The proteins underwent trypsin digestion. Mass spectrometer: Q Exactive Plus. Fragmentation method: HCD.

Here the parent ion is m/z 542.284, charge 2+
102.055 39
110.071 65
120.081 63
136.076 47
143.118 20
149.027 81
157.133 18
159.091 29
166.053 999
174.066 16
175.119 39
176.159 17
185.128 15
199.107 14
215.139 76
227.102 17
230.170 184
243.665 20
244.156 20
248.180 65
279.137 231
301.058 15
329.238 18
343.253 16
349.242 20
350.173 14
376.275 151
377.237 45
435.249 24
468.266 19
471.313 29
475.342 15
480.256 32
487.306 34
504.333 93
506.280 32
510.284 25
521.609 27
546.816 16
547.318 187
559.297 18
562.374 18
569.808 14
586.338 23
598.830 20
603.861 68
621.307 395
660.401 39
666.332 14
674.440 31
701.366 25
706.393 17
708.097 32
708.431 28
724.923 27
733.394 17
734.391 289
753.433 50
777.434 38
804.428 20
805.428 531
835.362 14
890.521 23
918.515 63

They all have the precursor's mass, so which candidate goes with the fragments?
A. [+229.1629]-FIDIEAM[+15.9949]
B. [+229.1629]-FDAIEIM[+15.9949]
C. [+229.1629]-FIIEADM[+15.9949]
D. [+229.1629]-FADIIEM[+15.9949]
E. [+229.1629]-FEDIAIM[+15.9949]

Best fit: E
Ion types: b and y; matched: 3 for A, 5 for B, 3 for C, 3 for D and 9 for E.

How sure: firm
Peak labels: y1 at 166.053; y2 at 279.137; y3 at 350.173; b1 at 377.237; b2 at 506.280; b3 at 621.307; b4 at 734.391; b5 at 805.428; b6 at 918.515; y2-CH4SO at 215.139; a1 at 349.242; a4 at 706.393; a5 at 777.434; a6 at 890.521; p-CH4SO^2 at 510.284; int IA-CO at 157.133; int IA at 185.128; imm(E) at 102.055; imm(F) at 120.081; whole tag at 230.170